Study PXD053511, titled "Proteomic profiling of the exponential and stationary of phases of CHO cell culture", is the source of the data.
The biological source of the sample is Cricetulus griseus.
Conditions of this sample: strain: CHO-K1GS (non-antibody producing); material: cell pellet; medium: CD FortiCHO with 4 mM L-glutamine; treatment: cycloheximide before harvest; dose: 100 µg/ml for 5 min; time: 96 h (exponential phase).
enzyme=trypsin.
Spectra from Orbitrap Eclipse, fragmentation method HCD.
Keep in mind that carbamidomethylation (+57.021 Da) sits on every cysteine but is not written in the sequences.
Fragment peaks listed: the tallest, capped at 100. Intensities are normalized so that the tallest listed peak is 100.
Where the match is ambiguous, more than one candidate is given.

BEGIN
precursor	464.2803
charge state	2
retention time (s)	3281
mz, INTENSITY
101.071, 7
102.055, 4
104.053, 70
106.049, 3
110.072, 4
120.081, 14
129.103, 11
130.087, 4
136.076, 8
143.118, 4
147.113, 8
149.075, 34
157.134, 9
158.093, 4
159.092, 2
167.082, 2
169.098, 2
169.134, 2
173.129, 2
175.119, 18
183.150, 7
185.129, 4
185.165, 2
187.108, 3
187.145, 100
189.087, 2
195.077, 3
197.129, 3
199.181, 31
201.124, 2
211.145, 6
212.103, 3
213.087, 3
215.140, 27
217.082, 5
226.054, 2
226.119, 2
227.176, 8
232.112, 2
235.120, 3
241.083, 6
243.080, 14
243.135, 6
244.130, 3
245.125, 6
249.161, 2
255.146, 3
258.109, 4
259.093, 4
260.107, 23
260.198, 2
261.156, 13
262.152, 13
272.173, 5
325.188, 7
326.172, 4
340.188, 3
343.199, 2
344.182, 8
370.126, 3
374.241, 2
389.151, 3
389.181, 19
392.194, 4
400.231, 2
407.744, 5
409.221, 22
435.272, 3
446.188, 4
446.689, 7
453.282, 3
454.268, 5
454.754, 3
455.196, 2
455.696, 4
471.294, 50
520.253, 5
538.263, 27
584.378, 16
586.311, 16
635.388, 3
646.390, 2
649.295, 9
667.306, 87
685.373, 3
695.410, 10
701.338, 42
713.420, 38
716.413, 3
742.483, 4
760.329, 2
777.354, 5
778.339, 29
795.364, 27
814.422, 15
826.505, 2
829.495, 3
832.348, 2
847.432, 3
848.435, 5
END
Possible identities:
  TLELPLNK, probability 99%
Modifications: none; Matched intensity: 30%; Cleavages seen: 7 of 7; Neutral mass: 926.546 Da
Ion assignments: 102.055: Imm-E, 129.103: y1-H2O, 130.087: y1-NH3, 147.113: y1, 187.145: a2, 197.129: b2-H2O, 215.140: b2, 244.130: y2-NH3, 261.156: y2, 325.188: internal-PLN, 326.172: b3-H2O, 340.188: internal-ELP, 344.182: b3, 374.241: y3, 453.282: y4-H2O, 454.268: y4-NH3, 471.294: y4, 584.378: y5, 695.410: y6-H2O, 713.420: y6, 826.505: y7
Looks chimeric with: ILDWQPR, charge 2, m/z 464.26; its peaks: 175.119: y1, 227.176: b2, 272.173: y2, 400.231: y3, 586.311: y4, 701.338: y5, 814.422: y6